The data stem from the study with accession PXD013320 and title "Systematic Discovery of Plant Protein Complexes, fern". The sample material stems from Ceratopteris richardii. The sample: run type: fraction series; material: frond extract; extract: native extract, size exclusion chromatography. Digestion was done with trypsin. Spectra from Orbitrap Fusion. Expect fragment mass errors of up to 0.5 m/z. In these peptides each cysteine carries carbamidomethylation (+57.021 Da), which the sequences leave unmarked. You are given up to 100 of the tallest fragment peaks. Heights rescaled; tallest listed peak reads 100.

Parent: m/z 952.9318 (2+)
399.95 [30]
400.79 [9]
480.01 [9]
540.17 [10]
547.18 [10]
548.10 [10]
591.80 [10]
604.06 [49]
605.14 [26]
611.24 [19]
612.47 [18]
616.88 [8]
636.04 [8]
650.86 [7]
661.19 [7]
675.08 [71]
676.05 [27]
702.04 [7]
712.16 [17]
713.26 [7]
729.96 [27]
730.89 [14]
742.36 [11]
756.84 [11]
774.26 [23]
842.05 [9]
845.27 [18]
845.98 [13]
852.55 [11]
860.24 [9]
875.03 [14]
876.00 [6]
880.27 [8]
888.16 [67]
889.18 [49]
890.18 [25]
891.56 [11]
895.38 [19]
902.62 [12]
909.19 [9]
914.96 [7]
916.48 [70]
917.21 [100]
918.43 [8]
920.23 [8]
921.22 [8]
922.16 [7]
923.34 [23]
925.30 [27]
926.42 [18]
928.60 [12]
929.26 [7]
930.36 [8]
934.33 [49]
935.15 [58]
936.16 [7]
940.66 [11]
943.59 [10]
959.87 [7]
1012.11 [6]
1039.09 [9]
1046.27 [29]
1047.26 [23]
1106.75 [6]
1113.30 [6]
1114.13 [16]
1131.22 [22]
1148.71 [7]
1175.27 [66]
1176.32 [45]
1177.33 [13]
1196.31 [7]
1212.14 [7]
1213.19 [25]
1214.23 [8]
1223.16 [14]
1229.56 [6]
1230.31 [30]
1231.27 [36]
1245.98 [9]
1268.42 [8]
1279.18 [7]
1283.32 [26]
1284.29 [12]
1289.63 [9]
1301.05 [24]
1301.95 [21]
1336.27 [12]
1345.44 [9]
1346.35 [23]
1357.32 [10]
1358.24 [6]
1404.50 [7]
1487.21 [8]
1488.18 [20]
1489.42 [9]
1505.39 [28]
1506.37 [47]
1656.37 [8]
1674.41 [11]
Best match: GVNECGIESNAVAGM[+15.9949]PAGR
Chance of being right: 0.99
Theoretical neutral mass: 1903.8516 Da | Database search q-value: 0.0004 | Protein: Peptidase C1A papain C-terminal domain-containing protein (KP509_03G080900, A0A8T2VCY7) | Location: 341-359 | Taxon: Ceratopteris richardii | Neutral mass: 1903.849 Da
What each peak is:
* 547.18 = y5
* 604.06 = y6
* 675.08 = y7
* 774.26 = y8
* 845.27 = y9
* 480.01 = y10++
* 1046.27 = y11
* 1175.27 = y12
* 1345.44 = y14
* 616.88 = b6
* 729.96 = b7
* 1131.22 = b11
* 1230.31 = b12
* 712.16 = b7-H2O
* 842.05 = b8-NH3
* 929.26 = b9-NH3
* 1113.30 = b11-H2O
* 1114.13 = b11-NH3
* 1213.19 = b12-NH3
* 1283.32 = b13-H2O
* 702.04 = a7
* 399.95 = b4 or y4
* 1505.39 = b15 or y15
* 943.59 = p-H2O++
* 676.05 = y7 isotope
* 713.26 = b7-H2O isotope
* 730.89 = b7 isotope
* 1047.26 = y11 isotope
* 1176.32 = y12 isotope
* 1214.23 = b12-NH3 isotope